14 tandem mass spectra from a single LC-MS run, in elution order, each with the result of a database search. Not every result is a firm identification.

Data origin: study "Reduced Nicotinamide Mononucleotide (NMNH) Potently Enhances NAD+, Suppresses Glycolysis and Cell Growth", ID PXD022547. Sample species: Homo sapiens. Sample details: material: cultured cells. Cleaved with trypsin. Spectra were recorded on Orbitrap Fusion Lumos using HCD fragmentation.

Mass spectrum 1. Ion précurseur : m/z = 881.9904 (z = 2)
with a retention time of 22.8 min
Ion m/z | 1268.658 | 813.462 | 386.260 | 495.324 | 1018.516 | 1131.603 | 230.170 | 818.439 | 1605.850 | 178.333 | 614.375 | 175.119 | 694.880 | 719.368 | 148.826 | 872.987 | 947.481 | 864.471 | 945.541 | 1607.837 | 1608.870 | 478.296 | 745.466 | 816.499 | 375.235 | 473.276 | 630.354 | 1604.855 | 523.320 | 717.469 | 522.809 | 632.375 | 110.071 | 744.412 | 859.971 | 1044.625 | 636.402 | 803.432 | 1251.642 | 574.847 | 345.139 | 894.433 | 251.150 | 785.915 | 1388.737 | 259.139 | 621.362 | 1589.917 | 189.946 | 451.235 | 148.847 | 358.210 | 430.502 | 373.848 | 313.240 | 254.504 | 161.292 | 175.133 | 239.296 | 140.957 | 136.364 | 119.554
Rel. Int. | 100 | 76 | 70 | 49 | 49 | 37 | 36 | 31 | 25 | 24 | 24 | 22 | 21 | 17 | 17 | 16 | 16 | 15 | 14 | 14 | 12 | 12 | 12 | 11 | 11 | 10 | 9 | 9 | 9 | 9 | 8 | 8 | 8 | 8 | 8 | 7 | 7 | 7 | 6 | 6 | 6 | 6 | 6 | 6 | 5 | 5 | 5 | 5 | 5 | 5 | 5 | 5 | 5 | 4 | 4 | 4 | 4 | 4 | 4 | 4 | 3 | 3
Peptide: HK(+229.16)HIAEVSQEVTR
Chance of being right: 0.99
Modified residues: a TMT 6/10/11-plex tag on K2; Explained intensity: 71%; Backbone bonds with an ion: 11 of 12; Taxon: Homo sapiens; Order not shown by the fragments: S8-Q9
Interpreted peaks: 110.071 imm. H, 175.119 y1, 230.170 cleaved tag, 251.150 HI internal, 259.139 y2-NH3, 345.139 SQE internal, 358.210 y3-NH3, 375.235 y3, 473.276 b6 2+, 478.296 b2-NH3, 495.324 b2, 522.809 b7 2+, 614.375 b3-H2O, 621.362 b9-H2O 2+, 630.354 b9 2+, 632.375 b3, 694.880 b10 2+, 717.469 a4, 719.368 y6, 744.412 b11 2+, 745.466 b4, 785.915 b12-H2O 2+, 813.462 y12 2+, 816.499 b5, 818.439 y7, 872.987 p-H2O 2+, 945.541 b6, 947.481 y8, 1018.516 y9, 1044.625 b7, 1131.603 y10, 1251.642 y11-NH3, 1268.658 y11, 1388.737 b10, 1608.870 y12-NH3

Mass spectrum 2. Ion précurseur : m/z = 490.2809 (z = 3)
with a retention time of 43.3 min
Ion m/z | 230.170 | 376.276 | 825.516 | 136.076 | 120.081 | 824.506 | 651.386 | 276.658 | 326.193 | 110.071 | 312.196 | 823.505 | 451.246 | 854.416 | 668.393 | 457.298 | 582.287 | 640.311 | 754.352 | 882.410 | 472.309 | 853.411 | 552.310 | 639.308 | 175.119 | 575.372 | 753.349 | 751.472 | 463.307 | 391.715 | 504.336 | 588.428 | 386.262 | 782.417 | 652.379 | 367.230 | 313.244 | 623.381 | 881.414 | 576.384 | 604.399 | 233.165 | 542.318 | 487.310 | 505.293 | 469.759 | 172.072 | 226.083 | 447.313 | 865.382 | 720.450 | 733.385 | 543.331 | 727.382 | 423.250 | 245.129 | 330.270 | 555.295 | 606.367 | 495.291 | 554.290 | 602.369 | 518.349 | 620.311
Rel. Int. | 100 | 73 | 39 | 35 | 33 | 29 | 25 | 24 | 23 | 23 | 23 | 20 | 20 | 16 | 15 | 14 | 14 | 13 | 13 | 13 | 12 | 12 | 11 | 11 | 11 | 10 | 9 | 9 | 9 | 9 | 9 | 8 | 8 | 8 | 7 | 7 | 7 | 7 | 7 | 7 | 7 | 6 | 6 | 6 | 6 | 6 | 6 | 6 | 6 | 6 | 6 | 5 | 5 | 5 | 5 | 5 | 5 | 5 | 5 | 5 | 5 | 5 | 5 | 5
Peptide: RFFMGNQVLK(+229.16)
Chance of being right: 0.99
Modified residues: a TMT 6/10/11-plex tag on K10; Explained intensity: 34%; Backbone bonds with an ion: 6 of 9; Taxon: Homo sapiens; Order not shown by the fragments: R1-F3, V8-L9
Interpreted peaks: 120.081 imm. F, 230.170 cleaved tag, 376.276 y1, 423.250 a3, 451.246 b3, 554.290 a4, 582.287 b4, 588.428 y3, 639.308 b5, 753.349 b6, 853.411 a7, 881.414 b7

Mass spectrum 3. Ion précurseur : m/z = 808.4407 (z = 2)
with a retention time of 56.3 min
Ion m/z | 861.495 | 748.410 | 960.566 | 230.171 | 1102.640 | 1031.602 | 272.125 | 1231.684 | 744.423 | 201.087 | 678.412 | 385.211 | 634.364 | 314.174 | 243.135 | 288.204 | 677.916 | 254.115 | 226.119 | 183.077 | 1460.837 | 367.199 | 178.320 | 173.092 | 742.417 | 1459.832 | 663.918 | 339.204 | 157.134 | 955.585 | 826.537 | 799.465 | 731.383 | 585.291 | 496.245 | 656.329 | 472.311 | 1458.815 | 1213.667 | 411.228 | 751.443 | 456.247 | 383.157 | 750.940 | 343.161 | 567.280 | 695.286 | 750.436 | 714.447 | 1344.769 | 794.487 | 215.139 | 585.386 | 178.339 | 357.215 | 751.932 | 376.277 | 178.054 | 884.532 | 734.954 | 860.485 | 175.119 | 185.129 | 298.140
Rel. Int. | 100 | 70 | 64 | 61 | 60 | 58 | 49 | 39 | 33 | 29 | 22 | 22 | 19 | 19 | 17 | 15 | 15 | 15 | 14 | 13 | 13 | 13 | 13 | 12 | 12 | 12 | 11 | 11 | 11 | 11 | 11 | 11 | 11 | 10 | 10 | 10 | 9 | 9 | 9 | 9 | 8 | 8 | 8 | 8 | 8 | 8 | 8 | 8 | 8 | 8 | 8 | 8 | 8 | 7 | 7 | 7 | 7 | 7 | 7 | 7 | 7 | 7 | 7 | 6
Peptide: EAALEAAVLNK(+229.16)EE
Chance of being right: 0.99
Modified residues: a TMT 6/10/11-plex tag on K11; Explained intensity: 68%; Backbone bonds with an ion: 9 of 12; Taxon: Homo sapiens; Order not shown by the fragments: E1-A2, K11-E13
Interpreted peaks: 157.134 AL-CO internal, 173.092 a2, 183.077 b2-H2O, 185.129 AL internal, 201.087 b2, 215.139 LE-CO internal, 230.171 cleaved tag, 243.135 LE internal, 254.115 b3-H2O, 272.125 b3, 314.174 ALE internal, 357.215 a4, 367.199 b4-H2O, 385.211 b4, 472.311 NK(+229.16) internal, 496.245 b5-H2O, 567.280 b6-H2O, 585.291 b6, 634.364 y3, 656.329 b7, 731.383 y4-NH3, 748.410 y4, 861.495 y5, 960.566 y6, 1031.602 y7, 1102.640 y8, 1213.667 y9-H2O, 1231.684 y9, 1344.769 y10

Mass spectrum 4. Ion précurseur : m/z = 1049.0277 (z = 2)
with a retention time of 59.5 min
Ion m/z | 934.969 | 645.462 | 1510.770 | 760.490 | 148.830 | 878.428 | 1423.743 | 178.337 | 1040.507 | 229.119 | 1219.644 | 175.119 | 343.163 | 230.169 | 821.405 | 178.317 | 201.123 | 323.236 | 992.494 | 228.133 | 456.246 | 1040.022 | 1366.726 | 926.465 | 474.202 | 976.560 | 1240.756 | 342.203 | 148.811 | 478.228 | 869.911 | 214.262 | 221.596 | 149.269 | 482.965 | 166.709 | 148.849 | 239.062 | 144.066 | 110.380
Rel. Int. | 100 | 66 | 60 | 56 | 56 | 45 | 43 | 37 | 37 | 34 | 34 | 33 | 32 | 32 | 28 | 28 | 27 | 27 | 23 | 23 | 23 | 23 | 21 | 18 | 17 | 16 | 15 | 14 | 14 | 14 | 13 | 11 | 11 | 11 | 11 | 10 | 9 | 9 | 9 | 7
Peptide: IDINMSGFNETDDLK(+229.16)R
Chance of being right: 0.99
Modified residues: a TMT 6/10/11-plex tag on K15; Explained intensity: 75%; Backbone bonds with an ion: 12 of 15; Taxon: Homo sapiens; Order not shown by the fragments: N9-E10, T11-D12, L14-K15
Interpreted peaks: 175.119 y1, 201.123 a2, 228.133 IN internal, 229.119 b2, 230.169 cleaved tag, 342.203 b3, 343.163 DIN internal, 456.246 b4, 474.202 DINM internal, 645.462 y3, 760.490 y4, 821.405 y12 2+, 869.911 y13-NH3 2+, 878.428 y13 2+, 926.465 y14-NH3 2+, 934.969 y14 2+, 976.560 y6, 992.494 y15 2+, 1040.022 p-H2O 2+, 1040.507 p-NH3 2+, 1219.644 y8, 1366.726 y9, 1423.743 y10, 1510.770 y11

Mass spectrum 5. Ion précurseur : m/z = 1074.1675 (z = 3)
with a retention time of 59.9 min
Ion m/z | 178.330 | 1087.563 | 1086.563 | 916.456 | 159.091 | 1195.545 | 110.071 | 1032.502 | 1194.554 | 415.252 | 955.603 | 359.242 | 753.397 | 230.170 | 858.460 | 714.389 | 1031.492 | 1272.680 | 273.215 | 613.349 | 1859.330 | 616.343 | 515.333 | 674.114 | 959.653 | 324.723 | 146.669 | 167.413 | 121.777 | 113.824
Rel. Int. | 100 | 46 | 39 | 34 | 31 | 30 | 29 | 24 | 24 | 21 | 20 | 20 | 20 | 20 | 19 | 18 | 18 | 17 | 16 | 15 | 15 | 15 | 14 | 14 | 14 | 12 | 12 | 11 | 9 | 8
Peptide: (+229.16)-ANPTTGSVEWLEEDEHYDYHQEIAR picked at isotope +2
Chance of being right: 0.90
Modified residues: a TMT 6/10/11-plex tag on the N-terminus; Explained intensity: 60%; Backbone bonds with an ion: 11 of 24; Taxon: Homo sapiens; Order not shown by the fragments: A1-N2, P3-T4, G6-S7, V8-E9, W10-H16, Q21-E22, I23-R25
Interpreted peaks: 110.071 imm. H, 159.091 imm. W, 230.170 cleaved tag, 273.215 a1, 359.242 y3, 415.252 b2, 613.349 b4, 616.343 y5, 714.389 b5, 753.397 y6, 858.460 b7, 916.456 y7, 1031.492 y8, 1032.502 y8 M+1, 1086.563 b9, 1087.563 b9 M+1, 1194.554 y9

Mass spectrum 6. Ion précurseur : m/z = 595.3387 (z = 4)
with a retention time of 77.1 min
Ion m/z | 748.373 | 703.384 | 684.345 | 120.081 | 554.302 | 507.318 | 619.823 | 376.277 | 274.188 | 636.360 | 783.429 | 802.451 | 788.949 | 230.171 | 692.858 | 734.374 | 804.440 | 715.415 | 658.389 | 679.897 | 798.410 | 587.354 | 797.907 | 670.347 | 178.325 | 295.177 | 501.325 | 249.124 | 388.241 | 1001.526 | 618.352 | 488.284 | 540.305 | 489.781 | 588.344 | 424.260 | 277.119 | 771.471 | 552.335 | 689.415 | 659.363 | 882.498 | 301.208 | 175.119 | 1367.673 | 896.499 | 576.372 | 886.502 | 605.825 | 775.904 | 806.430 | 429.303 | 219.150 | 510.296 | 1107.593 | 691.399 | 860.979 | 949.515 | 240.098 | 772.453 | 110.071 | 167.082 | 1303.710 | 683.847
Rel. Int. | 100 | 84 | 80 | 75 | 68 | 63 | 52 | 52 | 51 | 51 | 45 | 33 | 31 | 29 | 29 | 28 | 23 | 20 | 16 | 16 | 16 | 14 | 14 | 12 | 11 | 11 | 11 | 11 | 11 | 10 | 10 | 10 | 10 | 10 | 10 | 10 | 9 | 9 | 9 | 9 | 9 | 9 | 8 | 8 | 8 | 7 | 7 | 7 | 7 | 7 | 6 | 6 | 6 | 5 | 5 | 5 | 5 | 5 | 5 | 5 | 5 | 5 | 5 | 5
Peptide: (+229.16)-TGISDVFAK(+229.16)N(+0.98)DLAVVDVR
Chance of being right: 0.99
Modified residues: a TMT 6/10/11-plex tag on the N-terminus, a TMT 6/10/11-plex tag on K9 and deamidation on N10; Explained intensity: 38%; Backbone bonds with an ion: 14 of 17; Taxon: Homo sapiens; Order not shown by the fragments: T1-G2, S4-D5, V15-D16
Interpreted peaks: 120.081 imm. F, 175.119 y1, 230.171 cleaved tag, 274.188 y2, 388.241 b2, 488.284 y4, 501.325 b3, 576.372 FAK(+229.16) internal, 587.354 y5, 658.389 y6, 679.897 y10 2+, 689.415 b9 2+, 691.399 FAK(+229.16)N(+0.98) internal, 703.384 b5, 715.415 y11 2+, 771.471 y7, 788.949 y12 2+, 802.451 b6, 804.440 b11 2+, 860.979 b12 2+, 886.502 y8, 896.499 b13 2+, 949.515 b7, 1001.526 y9

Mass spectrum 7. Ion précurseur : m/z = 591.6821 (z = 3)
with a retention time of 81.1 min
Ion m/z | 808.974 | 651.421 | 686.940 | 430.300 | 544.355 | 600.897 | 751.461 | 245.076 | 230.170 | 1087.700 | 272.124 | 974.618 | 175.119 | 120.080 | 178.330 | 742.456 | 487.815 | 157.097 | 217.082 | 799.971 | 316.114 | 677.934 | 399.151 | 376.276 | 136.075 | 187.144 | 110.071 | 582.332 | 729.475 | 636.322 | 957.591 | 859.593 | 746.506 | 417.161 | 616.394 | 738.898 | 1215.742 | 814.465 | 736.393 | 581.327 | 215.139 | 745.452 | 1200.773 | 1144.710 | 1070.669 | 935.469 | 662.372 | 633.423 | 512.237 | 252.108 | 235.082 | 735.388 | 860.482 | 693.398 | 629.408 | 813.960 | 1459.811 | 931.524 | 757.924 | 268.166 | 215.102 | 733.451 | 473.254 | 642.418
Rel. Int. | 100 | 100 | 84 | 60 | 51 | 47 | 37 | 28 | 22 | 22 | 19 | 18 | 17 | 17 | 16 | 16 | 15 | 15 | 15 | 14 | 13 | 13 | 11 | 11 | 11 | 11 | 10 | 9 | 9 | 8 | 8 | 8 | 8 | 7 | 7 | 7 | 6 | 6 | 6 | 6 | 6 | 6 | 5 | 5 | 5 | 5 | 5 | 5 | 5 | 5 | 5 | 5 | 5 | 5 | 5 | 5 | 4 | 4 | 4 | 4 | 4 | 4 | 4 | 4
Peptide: GVDEATIIDILTK(+229.16)R
Chance of being right: 0.99
Modified residues: a TMT 6/10/11-plex tag on K13; Explained intensity: 78%; Backbone bonds with an ion: 11 of 13; Taxon: Homo sapiens; Order not shown by the fragments: G1-V2, T12-K13
Interpreted peaks: 157.097 b2, 175.119 y1, 187.144 TI-CO internal, 215.102 VD internal, 215.139 TI internal, 217.082 DE-CO internal, 230.170 cleaved tag, 245.076 DE internal, 272.124 b3, 316.114 DEA internal, 417.161 DEAT internal, 430.300 y5 2+, 487.815 y6 2+, 544.355 y7 2+, 600.897 y8 2+, 616.394 y3-NH3, 633.423 y3, 642.418 y9-H2O 2+, 651.421 y9 2+, 677.934 y10-H2O 2+, 686.940 y10 2+, 729.475 y4-NH3, 742.456 y11-H2O 2+, 746.506 y4, 751.461 y11 2+, 799.971 b13 2+, 808.974 y12 2+, 859.593 y5, 957.591 y6-NH3, 974.618 y6, 1070.669 y7-NH3, 1087.700 y7

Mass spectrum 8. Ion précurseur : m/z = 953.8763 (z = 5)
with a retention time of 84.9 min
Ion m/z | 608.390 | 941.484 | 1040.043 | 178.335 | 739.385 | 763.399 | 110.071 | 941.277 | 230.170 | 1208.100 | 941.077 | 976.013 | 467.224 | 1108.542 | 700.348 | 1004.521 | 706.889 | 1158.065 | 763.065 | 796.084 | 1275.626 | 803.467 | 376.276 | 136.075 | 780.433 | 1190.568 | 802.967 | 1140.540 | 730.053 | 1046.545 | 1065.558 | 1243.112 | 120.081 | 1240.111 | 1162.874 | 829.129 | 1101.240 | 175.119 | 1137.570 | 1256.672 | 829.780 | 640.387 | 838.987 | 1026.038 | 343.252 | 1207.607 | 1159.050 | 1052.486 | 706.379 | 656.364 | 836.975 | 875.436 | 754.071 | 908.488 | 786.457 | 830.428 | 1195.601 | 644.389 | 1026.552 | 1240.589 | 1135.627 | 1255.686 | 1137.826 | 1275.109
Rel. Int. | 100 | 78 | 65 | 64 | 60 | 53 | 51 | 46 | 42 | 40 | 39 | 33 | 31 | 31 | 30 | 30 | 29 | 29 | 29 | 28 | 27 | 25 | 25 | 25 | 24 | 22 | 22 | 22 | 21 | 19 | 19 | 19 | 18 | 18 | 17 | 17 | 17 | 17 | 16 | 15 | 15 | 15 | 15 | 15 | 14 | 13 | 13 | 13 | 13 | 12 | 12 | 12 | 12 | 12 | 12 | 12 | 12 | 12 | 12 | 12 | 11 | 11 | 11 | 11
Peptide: (+229.16)-LVTISK(+229.16)DPYEAC(+57.02)DGAHAVVIC(+57.02)TEWDM(+15.99)FK(+229.16)ELDYER picked at isotope +1
Chance of being right: 0.85
Next best: another sequence or form (0.15)
Modified residues: a TMT 6/10/11-plex tag on the N-terminus, a TMT 6/10/11-plex tag on K6, carbamidomethylation on C12, carbamidomethylation on C21, oxidation on M26 and a TMT 6/10/11-plex tag on K28; Explained intensity: 43%; Backbone bonds with an ion: 12 of 33; Taxon: Homo sapiens; Order not shown by the fragments: V2-D7, P8-E10, A11-D13, I20-D31, Y32-E33
Interpreted peaks: 110.071 imm. H, 120.081 imm. F, 136.075 imm. Y, 175.119 y1, 230.170 cleaved tag, 343.252 b1, 467.224 y3, 608.390 b7 2+, 739.385 b16 3+, 763.065 b17 3+, 763.399 b17 3+ M+1, 796.084 b18 3+, 802.967 b10 2+, 803.467 b10 2+ M+1, 976.013 b13 2+, 1004.521 b14 2+, 1040.043 b15 2+, 1140.540 y15 2+, 1243.112 y18-CH4SO 2+, 1275.109 y18 2+

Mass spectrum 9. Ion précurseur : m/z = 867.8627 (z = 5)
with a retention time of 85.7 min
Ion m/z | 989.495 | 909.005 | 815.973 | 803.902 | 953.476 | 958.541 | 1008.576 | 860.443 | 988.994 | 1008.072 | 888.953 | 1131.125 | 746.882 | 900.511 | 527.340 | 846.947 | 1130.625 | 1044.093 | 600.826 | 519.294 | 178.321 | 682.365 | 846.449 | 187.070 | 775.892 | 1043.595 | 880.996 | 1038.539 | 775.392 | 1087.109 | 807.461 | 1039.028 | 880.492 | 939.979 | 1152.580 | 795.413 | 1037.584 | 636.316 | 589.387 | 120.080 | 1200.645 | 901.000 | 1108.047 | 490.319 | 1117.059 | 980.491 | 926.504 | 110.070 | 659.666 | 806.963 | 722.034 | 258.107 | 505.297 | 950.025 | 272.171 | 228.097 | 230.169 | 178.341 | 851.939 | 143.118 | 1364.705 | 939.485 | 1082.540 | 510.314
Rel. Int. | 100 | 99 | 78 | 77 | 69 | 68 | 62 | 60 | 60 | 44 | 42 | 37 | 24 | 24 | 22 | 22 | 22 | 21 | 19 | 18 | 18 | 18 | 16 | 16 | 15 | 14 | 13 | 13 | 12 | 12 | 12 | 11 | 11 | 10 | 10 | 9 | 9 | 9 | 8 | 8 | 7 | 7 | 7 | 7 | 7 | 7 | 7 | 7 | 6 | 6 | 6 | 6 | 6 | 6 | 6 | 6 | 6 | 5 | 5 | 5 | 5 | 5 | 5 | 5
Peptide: (+229.16)-ILTVEDHYYEGGIGEAVSSAVVGEPGITVTHLAVN(+0.98)RVPR
Chance of being right: 0.90
Modified residues: a TMT 6/10/11-plex tag on the N-terminus and deamidation on N35; Explained intensity: 81%; Backbone bonds with an ion: 20 of 38; Taxon: Homo sapiens; Order not shown by the fragments: I1-H7, P25-N35, R36-V37, P38-R39
Interpreted peaks: 110.070 imm. H, 187.070 EG internal, 230.169 cleaved tag, 258.107 GEA internal, 272.171 y2, 510.314 y4-NH3, 519.294 b7 2+, 527.340 y4, 600.826 b8 2+, 682.365 b9 2+, 746.882 b10 2+, 775.392 b11 2+, 775.892 b11 2+ M+1, 803.902 b12 2+, 806.963 y15-H2O 2+, 807.461 y15-NH3 2+, 815.973 y15 2+, 860.443 b13 2+, 880.492 y16 2+, 880.996 y16 2+ M+1, 888.953 b14 2+, 909.005 y17 2+, 950.025 y18-NH3 2+, 953.476 b15 2+, 958.541 y18 2+, 988.994 b16 2+, 989.495 b16 2+ M+1, 1008.072 y19 2+, 1008.576 y19 2+ M+1, 1037.584 b7, 1043.595 y20 2+, 1044.093 y20 2+ M+1, 1087.109 y21 2+, 1130.625 y22 2+, 1131.125 y22 2+ M+1, 1200.645 b8

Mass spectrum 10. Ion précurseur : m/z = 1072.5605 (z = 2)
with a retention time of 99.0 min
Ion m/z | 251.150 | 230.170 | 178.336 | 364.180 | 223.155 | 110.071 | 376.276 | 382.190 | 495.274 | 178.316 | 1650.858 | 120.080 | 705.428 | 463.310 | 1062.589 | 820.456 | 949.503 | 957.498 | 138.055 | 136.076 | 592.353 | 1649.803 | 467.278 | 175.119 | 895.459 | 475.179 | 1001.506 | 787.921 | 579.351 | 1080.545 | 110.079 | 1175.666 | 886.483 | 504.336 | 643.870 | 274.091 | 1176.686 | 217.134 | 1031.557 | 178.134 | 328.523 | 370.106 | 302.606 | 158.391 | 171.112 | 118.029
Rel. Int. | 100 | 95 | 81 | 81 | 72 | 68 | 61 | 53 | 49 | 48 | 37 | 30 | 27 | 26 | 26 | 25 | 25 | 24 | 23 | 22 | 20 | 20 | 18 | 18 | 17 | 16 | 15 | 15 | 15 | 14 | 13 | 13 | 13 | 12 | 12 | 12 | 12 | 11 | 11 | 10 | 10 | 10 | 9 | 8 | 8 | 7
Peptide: HLMLPDFDLLEDIESK(+229.16)
Chance of being right: 0.99
Modified residues: a TMT 6/10/11-plex tag on K16; Explained intensity: 61%; Backbone bonds with an ion: 11 of 15; Taxon: Homo sapiens; Order not shown by the fragments: H1-L2, P5-D8
Interpreted peaks: 110.071 imm. H, 120.080 imm. F, 223.155 a2, 230.170 cleaved tag, 251.150 b2, 364.180 b3-H2O, 376.276 y1, 382.190 b3, 463.310 y2, 467.278 a4, 475.179 PDFD internal, 495.274 b4, 592.353 y3, 705.428 y4, 820.456 y5, 949.503 y6, 1062.589 y7, 1175.666 y8

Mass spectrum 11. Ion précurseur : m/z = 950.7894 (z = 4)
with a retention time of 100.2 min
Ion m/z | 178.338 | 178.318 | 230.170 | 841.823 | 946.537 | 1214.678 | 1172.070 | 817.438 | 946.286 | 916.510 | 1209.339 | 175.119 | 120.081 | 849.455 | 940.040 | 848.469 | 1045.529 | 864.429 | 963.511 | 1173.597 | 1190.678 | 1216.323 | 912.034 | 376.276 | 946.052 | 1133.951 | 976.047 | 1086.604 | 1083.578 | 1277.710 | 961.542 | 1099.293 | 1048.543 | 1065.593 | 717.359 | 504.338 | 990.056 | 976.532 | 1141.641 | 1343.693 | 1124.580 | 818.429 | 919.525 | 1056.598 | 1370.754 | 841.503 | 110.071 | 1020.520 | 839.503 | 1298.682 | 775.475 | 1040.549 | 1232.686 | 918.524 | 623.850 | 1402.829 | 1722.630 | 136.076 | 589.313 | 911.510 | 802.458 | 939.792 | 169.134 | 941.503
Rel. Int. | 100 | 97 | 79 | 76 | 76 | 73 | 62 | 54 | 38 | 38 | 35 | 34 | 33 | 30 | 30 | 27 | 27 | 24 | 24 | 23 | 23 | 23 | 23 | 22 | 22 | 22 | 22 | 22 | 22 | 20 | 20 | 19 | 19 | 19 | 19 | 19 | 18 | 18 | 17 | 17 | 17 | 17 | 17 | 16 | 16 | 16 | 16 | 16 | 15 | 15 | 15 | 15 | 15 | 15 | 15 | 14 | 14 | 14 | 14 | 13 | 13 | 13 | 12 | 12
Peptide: (+229.16)-FGATLEIVTDK(+229.16)SQEGSQFVK(+229.16)GFGGIGGILR picked at isotope +1
Chance of being right: 0.60
Next best: another sequence or form (0.40)
Interpreted peaks: 120.081 imm. F, 175.119 y1, 230.170 cleaved tag, 775.475 y13 2+, 839.503 y14 2+, 841.823 y20 3+, 848.469 b6, 916.510 b13-NH3 2+, 946.052 p-H2O 4+, 946.286 p-NH3 4+, 946.537 y10, 961.542 b7, 976.047 y17 2+, 1083.578 y19 2+, 1141.641 y29 3+

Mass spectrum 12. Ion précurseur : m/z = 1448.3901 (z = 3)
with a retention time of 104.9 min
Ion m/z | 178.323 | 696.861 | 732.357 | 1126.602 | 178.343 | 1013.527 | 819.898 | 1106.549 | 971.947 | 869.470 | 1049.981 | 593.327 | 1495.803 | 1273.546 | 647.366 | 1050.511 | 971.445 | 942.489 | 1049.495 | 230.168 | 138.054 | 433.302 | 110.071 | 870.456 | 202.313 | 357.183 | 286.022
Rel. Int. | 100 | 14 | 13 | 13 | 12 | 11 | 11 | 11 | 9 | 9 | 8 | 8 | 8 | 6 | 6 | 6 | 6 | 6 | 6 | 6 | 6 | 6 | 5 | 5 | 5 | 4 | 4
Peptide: (+229.16)-NMQEPIALHEMDTSN(+0.98)GVLLPFYDPDTSIIYLC(+57.02)GK(+229.16) picked at isotope +2
Chance of being right: 0.90
Modified residues: a TMT 6/10/11-plex tag on the N-terminus, deamidation on N15, carbamidomethylation on C32 and a TMT 6/10/11-plex tag on K34; Explained intensity: 43%; Backbone bonds with an ion: 12 of 33; Taxon: Homo sapiens; Order not shown by the fragments: N1-E4, P5-I6, H9-E10, M11-D12, T13-N15, G16-V17, L18-D23, P24-I29, Y30-L31, G33-K34
Interpreted peaks: 110.071 imm. H, 230.168 cleaved tag, 433.302 y2, 593.327 y3, 696.861 b10 2+, 732.357 b4, 819.898 b12 2+, 869.470 y5, 942.489 b6, 971.445 b15 2+, 971.947 b15 2+ M+1, 1013.527 b7, 1049.495 b17 2+, 1126.602 b8, 1495.803 y11

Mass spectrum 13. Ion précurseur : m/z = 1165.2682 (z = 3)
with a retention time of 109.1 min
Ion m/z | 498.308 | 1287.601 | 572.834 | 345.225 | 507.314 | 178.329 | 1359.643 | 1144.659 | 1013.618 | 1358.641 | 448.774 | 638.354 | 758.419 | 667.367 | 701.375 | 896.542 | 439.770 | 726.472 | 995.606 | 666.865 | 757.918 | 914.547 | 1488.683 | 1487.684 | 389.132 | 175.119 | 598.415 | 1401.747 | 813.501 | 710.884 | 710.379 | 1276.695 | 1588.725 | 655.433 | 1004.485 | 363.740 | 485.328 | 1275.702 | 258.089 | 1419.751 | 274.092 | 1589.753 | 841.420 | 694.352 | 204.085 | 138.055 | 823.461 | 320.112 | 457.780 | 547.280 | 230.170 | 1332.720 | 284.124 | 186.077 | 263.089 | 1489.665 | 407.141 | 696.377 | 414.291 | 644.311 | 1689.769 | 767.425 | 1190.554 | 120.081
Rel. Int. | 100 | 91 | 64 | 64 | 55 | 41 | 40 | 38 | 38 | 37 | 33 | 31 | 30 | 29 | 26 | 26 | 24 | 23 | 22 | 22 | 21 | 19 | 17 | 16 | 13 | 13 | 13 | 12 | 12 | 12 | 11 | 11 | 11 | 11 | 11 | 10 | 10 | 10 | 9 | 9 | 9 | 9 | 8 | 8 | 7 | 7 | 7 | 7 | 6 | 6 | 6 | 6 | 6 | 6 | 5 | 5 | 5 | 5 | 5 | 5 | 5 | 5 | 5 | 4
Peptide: (+229.16)-ALALGASTVMMGSLLAATTEAP(+15.99)GEYFFSDGIR picked at isotope +1
Chance of being right: 0.80
Next best: (+229.16)-ALALGASTVMM(+15.99)GSLLAATTEAPGEYFFSDGIR picked at isotope +1 (0.10)
The peaks do not settle the modification site.
Taxon: Homo sapiens
Interpreted peaks for the first candidate: 120.081 imm. F, 175.119 y1, 230.170 cleaved tag, 320.112 MMG internal, 345.225 y3, 407.141 MMGS internal, 414.291 b2, 485.328 b3, 547.280 y5, 598.415 b4, 655.433 b5, 694.352 y6, 726.472 b6, 813.501 b7, 841.420 y7, 896.542 b8-H2O, 914.547 b8, 995.606 b9-H2O, 1004.485 y8, 1013.618 b9, 1144.659 b10, 1190.554 y10, 1275.702 b11, 1276.695 b11 M+1, 1332.720 b12, 1401.747 b13-H2O, 1419.751 b13

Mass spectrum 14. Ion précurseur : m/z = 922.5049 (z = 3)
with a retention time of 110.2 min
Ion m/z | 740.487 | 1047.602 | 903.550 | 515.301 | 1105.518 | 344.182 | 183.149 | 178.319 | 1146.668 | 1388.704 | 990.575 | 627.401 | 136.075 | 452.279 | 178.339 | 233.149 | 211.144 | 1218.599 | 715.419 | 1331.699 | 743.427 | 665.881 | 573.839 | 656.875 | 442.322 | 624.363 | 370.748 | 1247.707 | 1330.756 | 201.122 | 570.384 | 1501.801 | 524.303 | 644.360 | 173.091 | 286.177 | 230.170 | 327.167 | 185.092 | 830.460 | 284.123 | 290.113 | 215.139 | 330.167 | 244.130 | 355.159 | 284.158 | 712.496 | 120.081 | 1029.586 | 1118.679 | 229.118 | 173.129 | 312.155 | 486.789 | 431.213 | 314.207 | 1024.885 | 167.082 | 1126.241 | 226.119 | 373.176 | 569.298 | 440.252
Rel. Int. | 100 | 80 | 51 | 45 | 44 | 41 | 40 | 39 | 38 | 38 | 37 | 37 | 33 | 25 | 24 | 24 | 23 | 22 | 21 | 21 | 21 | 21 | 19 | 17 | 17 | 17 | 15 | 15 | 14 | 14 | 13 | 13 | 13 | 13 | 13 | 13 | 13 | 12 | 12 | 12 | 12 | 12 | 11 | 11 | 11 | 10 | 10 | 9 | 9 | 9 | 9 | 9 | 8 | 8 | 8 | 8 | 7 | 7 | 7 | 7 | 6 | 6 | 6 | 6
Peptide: (+229.16)-VIQGLYSGVTTVELDTLAAETAATL
Chance of being right: 0.90
Modified residues: a TMT 6/10/11-plex tag on the N-terminus; Explained intensity: 43%; Backbone bonds with an ion: 10 of 24; Taxon: Homo sapiens; Order not shown by the fragments: V1-I2, T11-A23, T24-L25
Interpreted peaks: 136.075 imm. Y, 215.139 y2-H2O, 226.119 SGV-H2O internal, 230.170 cleaved tag, 233.149 y2, 244.130 SGV internal, 286.177 y3-H2O, 312.155 TVE-H2O internal, 330.167 TVE internal, 431.213 TTVE internal, 442.322 b2, 570.384 b3, 627.401 b4, 740.487 b5, 903.550 b6, 990.575 b7, 1029.586 b8-H2O, 1047.602 b8, 1118.679 a9, 1146.668 b9, 1247.707 b10, 1330.756 b11-H2O